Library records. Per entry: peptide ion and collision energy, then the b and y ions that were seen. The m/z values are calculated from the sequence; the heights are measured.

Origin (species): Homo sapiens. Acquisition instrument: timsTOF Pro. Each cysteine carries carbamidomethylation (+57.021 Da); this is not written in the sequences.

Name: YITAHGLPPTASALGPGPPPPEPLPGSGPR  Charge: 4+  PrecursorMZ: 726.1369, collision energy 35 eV
277.155 (rel. 18) (b(2)); 378.202 (rel. 24) (b(3)); 416.225 (rel. 33) (y(4));
427.232 (rel. 57) (b(8)²⁺); 449.239 (rel. 43) (b(4)); 473.247 (rel. 47) (y(5));
552.296 (rel. 63) (y(11)²⁺); 561.801 (rel. 35) (b(11)²⁺); 570.299 (rel. 62) (y(6));
586.298 (rel. 41) (b(5)); 600.822 (rel. 38) (y(12)²⁺); 605.317 (rel. 100) (b(12)²⁺);
640.835 (rel. 43) (b(13)²⁺); 643.320 (rel. 25) (b(6)); 649.349 (rel. 34) (y(13)²⁺);
677.859 (rel. 38) (y(14)²⁺); 683.383 (rel. 46) (y(7)); 726.386 (rel. 24) (y(15)²⁺);
754.896 (rel. 39) (y(16)²⁺); 756.404 (rel. 17) (b(7)); 780.436 (rel. 87) (y(8));
802.925 (rel. 11) (b(17)²⁺); 851.452 (rel. 18) (b(18)²⁺); 853.457 (rel. 12) (b(8));
909.479 (rel. 37) (y(9)); 1006.532 (rel. 10) (y(10)); 1051.557 (rel. 14) (b(10));
1103.584 (rel. 23) (y(11)); 1158.621 (rel. 16) (y(25)²⁺); 1200.637 (rel. 4) (y(12));
1280.663 (rel. 35) (b(13)); 1393.747 (rel. 34) (b(14)); 1451.764 (rel. 23) (y(15))

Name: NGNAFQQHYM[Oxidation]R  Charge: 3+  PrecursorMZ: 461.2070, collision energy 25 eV
439.701 (rel. 100) (y(6)²⁺); 513.235 (rel. 75) (y(7)²⁺); 548.753 (rel. 99) (y(8)²⁺);
622.277 (rel. 58) (y(4)); 750.335 (rel. 7) (y(5)); 1025.462 (rel. 45) (y(7));
1096.499 (rel. 52) (y(8))

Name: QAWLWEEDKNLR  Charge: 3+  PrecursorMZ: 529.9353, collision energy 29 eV
288.203 (rel. 26) (y(2)); 323.188 (rel. 100) (y(5)²⁺); 386.182 (rel. 28) (b(3));
402.246 (rel. 98) (y(3)); 452.230 (rel. 79) (y(7)²⁺); 530.341 (rel. 51) (y(4));
545.270 (rel. 64) (y(8)²⁺); 601.812 (rel. 47) (y(9)²⁺); 645.368 (rel. 45) (y(5));
694.852 (rel. 64) (y(10)²⁺); 730.370 (rel. 28) (y(11)²⁺); 774.410 (rel. 42) (y(6));
814.388 (rel. 26) (b(6)); 903.453 (rel. 27) (y(7)); 1089.532 (rel. 33) (y(8))

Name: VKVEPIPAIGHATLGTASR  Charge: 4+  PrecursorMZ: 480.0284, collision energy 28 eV
327.239 (rel. 65) (b(3)); 434.236 (rel. 40) (y(4)); 456.282 (rel. 62) (b(4));
457.246 (rel. 76) (y(9)²⁺); 485.757 (rel. 58) (y(10)²⁺); 491.257 (rel. 100) (y(5));
542.299 (rel. 62) (y(11)²⁺); 553.334 (rel. 52) (b(5)); 577.817 (rel. 55) (y(12)²⁺);
604.341 (rel. 82) (y(6)); 626.344 (rel. 29) (y(13)²⁺); 666.419 (rel. 6) (b(6));
705.389 (rel. 43) (y(7)); 776.426 (rel. 44) (y(8)); 913.485 (rel. 28) (y(9));
970.506 (rel. 27) (y(10)); 1083.591 (rel. 30) (y(11)); 1154.628 (rel. 25) (y(12))

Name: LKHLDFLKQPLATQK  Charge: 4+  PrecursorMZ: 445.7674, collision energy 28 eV
275.171 (rel. 64) (y(2)); 376.219 (rel. 81) (y(3)); 447.256 (rel. 76) (y(4));
492.329 (rel. 38) (b(4)); 498.305 (rel. 38) (b(8)²⁺); 560.340 (rel. 62) (y(5));
657.393 (rel. 45) (y(6)); 754.425 (rel. 100) (b(6)); 995.604 (rel. 40) (b(8))

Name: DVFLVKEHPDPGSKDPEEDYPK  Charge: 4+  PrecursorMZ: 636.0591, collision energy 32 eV
244.166 (rel. 12) (y(2)); 362.171 (rel. 100) (b(3)); 407.229 (rel. 87) (y(3));
439.201 (rel. 54) (y(7)²⁺); 475.255 (rel. 41) (b(4)); 496.714 (rel. 73) (y(8)²⁺);
522.256 (rel. 35) (y(4)); 533.290 (rel. 61) (b(9)²⁺); 574.324 (rel. 21) (b(5));
590.803 (rel. 73) (b(10)²⁺); 604.278 (rel. 5) (y(10)²⁺); 651.298 (rel. 51) (y(5));
681.315 (rel. 54) (y(12)²⁺); 711.357 (rel. 28) (b(13)²⁺); 738.828 (rel. 42) (y(13)²⁺);
780.341 (rel. 56) (y(6)); 787.354 (rel. 45) (y(14)²⁺); 831.461 (rel. 6) (b(7));
832.918 (rel. 22) (b(15)²⁺); 877.394 (rel. 49) (y(7)); 920.405 (rel. 66) (y(16)²⁺);
968.520 (rel. 34) (b(8)); 984.453 (rel. 55) (y(17)²⁺); 1264.569 (rel. 19) (y(11))

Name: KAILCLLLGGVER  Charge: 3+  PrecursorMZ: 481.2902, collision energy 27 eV
293.673 (rel. 68) (b(5)²⁺); 313.223 (rel. 57) (b(3)); 426.307 (rel. 27) (b(4));
460.251 (rel. 31) (y(4)); 517.273 (rel. 66) (y(5)); 569.854 (rel. 13) (b(11)²⁺);
586.338 (rel. 26) (b(5)); 630.357 (rel. 100) (y(6)); 699.422 (rel. 58) (b(6));
743.441 (rel. 31) (y(7)); 812.506 (rel. 33) (b(7)); 856.525 (rel. 25) (y(8))

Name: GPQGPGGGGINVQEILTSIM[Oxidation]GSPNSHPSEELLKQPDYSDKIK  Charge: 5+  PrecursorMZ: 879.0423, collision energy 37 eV
260.197 (rel. 46) (y(2)); 283.140 (rel. 76) (b(3)); 340.162 (rel. 76) (b(4));
388.292 (rel. 52) (y(3)); 437.214 (rel. 36) (b(5)); 483.251 (rel. 100) (y(8)²⁺);
494.236 (rel. 24) (b(6)); 551.257 (rel. 49) (b(7)); 608.279 (rel. 47) (b(8));
611.327 (rel. 84) (y(10)²⁺); 665.300 (rel. 62) (b(9)); 667.869 (rel. 81) (y(11)²⁺);
724.411 (rel. 40) (y(12)²⁺); 753.414 (rel. 39) (y(6)); 778.384 (rel. 45) (b(10));
868.441 (rel. 77) (y(7)); 892.427 (rel. 74) (b(11)); 945.496 (rel. 55) (y(16)²⁺);
965.494 (rel. 65) (y(8)); 991.496 (rel. 16) (b(12)); 1057.542 (rel. 46) (y(18)²⁺);
1119.554 (rel. 29) (b(13)); 1163.090 (rel. 34) (y(20)²⁺); 1206.606 (rel. 72) (y(21)²⁺);
1248.597 (rel. 82) (b(14)); 1251.606 (rel. 34) (b(26)²⁺); 1343.648 (rel. 43) (b(28)²⁺);
1361.681 (rel. 88) (b(15)); 1529.233 (rel. 7) (b(31)²⁺)

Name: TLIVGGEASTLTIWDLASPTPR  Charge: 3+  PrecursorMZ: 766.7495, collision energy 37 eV
215.139 (rel. 24) (b(2)); 272.172 (rel. 38) (y(2)); 328.223 (rel. 33) (b(3));
371.216 (rel. 25) (y(7)²⁺); 373.219 (rel. 24) (y(3)); 427.292 (rel. 35) (b(4));
470.272 (rel. 100) (y(4)); 484.313 (rel. 12) (b(5)); 521.769 (rel. 26) (y(9)²⁺);
541.334 (rel. 14) (b(6)); 557.304 (rel. 92) (y(5)); 578.311 (rel. 21) (y(10)²⁺);
628.341 (rel. 64) (y(6)); 670.377 (rel. 22) (b(7)); 741.414 (rel. 41) (b(8));
741.425 (rel. 42) (y(7)); 779.417 (rel. 33) (y(14)²⁺); 828.446 (rel. 6) (b(9));
856.452 (rel. 56) (y(8)); 929.494 (rel. 22) (b(10)); 1042.532 (rel. 29) (y(9));
1042.555 (rel. 16) (y(20)²⁺); 1042.578 (rel. 8) (b(11)); 1143.626 (rel. 19) (b(12));
1155.616 (rel. 10) (y(10)); 1256.663 (rel. 14) (y(11)); 1256.710 (rel. 20) (b(13));
1557.816 (rel. 3) (b(15))

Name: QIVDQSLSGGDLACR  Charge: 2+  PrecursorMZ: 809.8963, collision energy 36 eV
242.150 (rel. 45) (b(2)); 335.150 (rel. 49) (y(2)); 456.245 (rel. 38) (b(4));
519.271 (rel. 23) (y(4)); 584.304 (rel. 34) (b(5)); 634.298 (rel. 39) (y(5));
691.319 (rel. 65) (y(6)); 748.341 (rel. 92) (y(7)); 784.420 (rel. 29) (b(7));
835.373 (rel. 72) (y(8)); 948.457 (rel. 100) (y(9)); 1035.489 (rel. 40) (y(10));
1278.574 (rel. 42) (y(12)); 1377.643 (rel. 31) (y(13))

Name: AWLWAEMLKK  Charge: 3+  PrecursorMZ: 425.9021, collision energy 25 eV
275.208 (rel. 85) (y(2)); 388.292 (rel. 44) (y(3)); 519.332 (rel. 100) (y(4));
648.375 (rel. 51) (y(5)); 719.412 (rel. 53) (y(6))